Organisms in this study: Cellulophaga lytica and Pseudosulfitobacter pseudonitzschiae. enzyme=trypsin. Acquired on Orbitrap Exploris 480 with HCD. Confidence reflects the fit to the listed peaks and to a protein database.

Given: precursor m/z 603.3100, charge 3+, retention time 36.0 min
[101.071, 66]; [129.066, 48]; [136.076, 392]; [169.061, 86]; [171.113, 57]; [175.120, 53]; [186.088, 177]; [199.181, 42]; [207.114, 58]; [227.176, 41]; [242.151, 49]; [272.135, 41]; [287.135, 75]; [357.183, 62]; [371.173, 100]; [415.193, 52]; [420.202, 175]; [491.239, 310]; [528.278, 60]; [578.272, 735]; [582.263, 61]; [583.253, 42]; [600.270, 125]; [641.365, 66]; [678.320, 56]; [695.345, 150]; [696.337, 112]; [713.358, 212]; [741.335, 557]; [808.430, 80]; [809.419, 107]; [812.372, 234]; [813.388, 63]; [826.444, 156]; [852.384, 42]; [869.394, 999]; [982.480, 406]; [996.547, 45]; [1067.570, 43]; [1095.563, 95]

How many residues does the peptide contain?
It contains 17 residues.

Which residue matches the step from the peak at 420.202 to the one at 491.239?
Subtraction gives 71.037, which matches the residue mass of alanine (A) (71.037).

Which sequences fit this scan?
GQTGQQLLLGAYSAMNR
Estimated probability: 0.99

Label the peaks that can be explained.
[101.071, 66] imm(Q); [129.066, 48] internal GA; [136.076, 392] imm(Y); [169.061, 86] b2-17; [171.113, 57] internal LG; [175.120, 53] y1; [186.088, 177] b2; [199.181, 42] internal LL-28; [207.114, 58] none; [227.176, 41] internal LL; [242.151, 49] internal QL; [272.135, 41] y2-17; [287.135, 75] b3; [357.183, 62] none; [371.173, 100] y6(2+); [415.193, 52] internal QTGQ; [420.202, 175] y3; [491.239, 310] y4; [528.278, 60] none; [578.272, 735] y5; [582.263, 61] b6-18; [583.253, 42] b6-17; [600.270, 125] b6; [641.365, 66] none; [678.320, 56] none; [695.345, 150] b7-18; [696.337, 112] b7-17; [713.358, 212] b7; [741.335, 557] y6; [808.430, 80] b8-18; [809.419, 107] b8-17; [812.372, 234] y7; [813.388, 63] none; [826.444, 156] b8; [852.384, 42] none; [869.394, 999] y8; [982.480, 406] y9; [996.547, 45] b10; [1067.570, 43] none; [1095.563, 95] y10

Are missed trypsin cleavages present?
Missed cleavages: none.

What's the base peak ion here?
The signal at m/z 869.394 is annotated y8: the last 8 residues (GAYSAMNR), charge 1+.